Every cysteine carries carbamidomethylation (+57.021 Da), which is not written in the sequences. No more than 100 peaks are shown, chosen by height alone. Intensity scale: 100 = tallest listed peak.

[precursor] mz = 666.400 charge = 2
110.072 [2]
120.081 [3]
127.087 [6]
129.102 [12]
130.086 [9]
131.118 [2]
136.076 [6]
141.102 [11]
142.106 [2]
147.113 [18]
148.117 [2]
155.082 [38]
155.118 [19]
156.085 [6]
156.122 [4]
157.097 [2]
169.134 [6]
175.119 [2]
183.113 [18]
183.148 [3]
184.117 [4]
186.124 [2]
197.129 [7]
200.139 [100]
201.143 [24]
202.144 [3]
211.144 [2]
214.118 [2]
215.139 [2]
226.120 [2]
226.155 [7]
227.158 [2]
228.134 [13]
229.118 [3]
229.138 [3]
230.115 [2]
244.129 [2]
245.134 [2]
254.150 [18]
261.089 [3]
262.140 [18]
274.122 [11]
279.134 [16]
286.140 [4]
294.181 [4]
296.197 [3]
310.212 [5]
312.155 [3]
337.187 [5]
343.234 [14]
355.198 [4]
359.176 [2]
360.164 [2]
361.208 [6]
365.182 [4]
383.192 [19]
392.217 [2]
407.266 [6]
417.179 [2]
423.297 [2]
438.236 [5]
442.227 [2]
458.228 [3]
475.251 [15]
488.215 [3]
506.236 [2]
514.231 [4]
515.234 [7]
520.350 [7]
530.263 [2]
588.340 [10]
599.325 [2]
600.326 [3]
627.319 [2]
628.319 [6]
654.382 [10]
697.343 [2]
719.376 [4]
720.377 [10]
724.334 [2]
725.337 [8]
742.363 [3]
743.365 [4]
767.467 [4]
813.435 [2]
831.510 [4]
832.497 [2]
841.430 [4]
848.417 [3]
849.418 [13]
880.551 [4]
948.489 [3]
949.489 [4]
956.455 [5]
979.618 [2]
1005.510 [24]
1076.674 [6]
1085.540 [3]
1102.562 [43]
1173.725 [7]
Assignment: SAPPVIIPVDPVK
P(correct): 90%
Modifications: none; Calculated monoisotopic mass: 1330.7860 Da; Intensity explained: 14%; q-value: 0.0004; Neutral mass: 1330.785 Da
Fragment assignments: y1+ at 147.113 | y3+ at 343.234 | y6+ at 654.382 | y7+ at 767.467 | y8+ at 880.551 | y9+ at 979.618 | y10+ at 1076.674 | y11+ at 1173.725 | y1-H2O+ at 129.102 | y1-NH3+ at 130.086 | a3+ at 228.134 | y1+ isotope at 148.117 | a3+ isotope at 229.138

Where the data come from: The study covers Spodoptera frugiperda and Trichoplusia ni. Sample details: strain: Sf21; material: cells; extract: tryptic peptides, high pH reversed-phase prefractionated; method: MaxQuant Andromeda peak list, HCD FTMS. The proteins had been digested by trypsin. Fragments with a clear isotope pattern were recalculated as singly charged ions.